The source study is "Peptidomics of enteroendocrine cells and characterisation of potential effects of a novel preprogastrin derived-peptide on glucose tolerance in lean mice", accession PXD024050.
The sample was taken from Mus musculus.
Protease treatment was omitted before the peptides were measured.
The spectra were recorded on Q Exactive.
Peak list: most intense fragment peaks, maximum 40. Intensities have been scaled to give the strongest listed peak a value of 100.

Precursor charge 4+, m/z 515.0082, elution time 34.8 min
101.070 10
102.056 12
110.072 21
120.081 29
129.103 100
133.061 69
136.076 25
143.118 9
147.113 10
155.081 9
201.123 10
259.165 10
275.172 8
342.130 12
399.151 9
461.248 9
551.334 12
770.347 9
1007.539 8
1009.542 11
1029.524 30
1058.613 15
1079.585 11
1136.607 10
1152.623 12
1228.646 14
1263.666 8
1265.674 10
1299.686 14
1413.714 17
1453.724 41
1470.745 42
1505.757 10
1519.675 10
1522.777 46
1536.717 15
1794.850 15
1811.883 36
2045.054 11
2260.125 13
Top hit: KFPGIKHEYQANGPEDLN
P(correct): 90%
Competing matches: nothing close
Modifications: none
Monoisotopic mass: 2056.0014 Da
Explained intensity: 49%
Bond coverage: 6 of 17
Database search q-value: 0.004
From protein: Destrin (Dstn, Q9R0P5)
Organism: Mus musculus
Peak identities: 133.06 is y(1), 1470.75 is b(13), 1453.72 is b(13)-NH3, 1811.88 is b(16), 120.08 is immonium F, 136.08 is immonium Y, 110.07 is immonium H, 1413.71 is b(12), 1794.85 is b(16)-NH3, 1299.69 is b(11), 1228.65 is b(10), 342.13 is PED internal, 102.06 is immonium E, 101.07 is immonium Q, 399.15 is GPED internal, 155.08 is PG internal